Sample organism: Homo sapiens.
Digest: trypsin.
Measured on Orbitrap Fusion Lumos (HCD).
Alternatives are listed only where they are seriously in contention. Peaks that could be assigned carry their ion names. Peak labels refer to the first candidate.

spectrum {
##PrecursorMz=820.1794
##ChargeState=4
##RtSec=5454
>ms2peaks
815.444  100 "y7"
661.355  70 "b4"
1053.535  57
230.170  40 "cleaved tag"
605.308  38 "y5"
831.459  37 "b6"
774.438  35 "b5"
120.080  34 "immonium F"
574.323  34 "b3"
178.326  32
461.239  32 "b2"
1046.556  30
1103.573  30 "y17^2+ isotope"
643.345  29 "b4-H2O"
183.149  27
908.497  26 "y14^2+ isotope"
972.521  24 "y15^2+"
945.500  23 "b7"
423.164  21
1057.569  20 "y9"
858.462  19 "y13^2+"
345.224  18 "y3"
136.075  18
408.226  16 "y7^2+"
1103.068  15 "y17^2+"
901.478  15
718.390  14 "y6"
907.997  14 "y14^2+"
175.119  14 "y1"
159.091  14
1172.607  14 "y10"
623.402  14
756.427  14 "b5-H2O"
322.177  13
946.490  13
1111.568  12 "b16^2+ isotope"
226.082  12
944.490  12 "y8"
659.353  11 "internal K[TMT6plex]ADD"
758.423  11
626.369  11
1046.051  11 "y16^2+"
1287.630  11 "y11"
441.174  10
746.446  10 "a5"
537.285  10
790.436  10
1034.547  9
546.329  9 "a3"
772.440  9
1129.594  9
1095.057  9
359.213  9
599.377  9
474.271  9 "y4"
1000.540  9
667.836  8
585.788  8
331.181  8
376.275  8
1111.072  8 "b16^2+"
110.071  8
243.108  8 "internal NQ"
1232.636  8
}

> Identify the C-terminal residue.
R (arginine).

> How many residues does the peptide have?
The peptide has 25 residues.

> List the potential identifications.
#1 [TMT6plex]-AC[Carbamidomethyl]ISIGNQNFEVK[TMT6plex]ADDLEPIMELGR	confident, 99%

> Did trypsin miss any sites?
Missed after K13; count 1.

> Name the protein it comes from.
Dual specificity mitogen-activated protein kinase kinase 6 (MAP2K6, P52564), residues 37 to 61.